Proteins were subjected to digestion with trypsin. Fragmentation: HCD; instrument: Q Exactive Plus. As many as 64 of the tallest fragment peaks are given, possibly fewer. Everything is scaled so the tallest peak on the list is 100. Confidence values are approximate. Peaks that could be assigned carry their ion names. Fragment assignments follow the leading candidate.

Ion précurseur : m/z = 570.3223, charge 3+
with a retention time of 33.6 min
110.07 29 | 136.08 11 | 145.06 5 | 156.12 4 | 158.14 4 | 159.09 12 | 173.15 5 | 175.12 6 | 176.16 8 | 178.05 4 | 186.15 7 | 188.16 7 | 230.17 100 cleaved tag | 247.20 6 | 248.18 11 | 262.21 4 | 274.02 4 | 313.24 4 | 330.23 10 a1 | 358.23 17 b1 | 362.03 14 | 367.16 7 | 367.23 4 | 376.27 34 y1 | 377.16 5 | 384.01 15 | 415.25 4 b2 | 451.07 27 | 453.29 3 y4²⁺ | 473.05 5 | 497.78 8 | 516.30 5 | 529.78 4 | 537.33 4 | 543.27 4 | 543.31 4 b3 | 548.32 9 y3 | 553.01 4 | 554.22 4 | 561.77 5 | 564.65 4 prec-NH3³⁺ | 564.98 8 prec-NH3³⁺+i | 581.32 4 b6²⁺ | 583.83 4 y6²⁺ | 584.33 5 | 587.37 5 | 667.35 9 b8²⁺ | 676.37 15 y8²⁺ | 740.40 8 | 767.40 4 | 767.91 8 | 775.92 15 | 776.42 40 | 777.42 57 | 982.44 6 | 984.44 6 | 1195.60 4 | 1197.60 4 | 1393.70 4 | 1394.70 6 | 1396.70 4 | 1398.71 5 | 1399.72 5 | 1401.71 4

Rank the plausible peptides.
[+229.1629]-QGQC[+57.0215]TK[+229.1629]GDK[+229.1629]
Certainty: very strong
Alternatives: none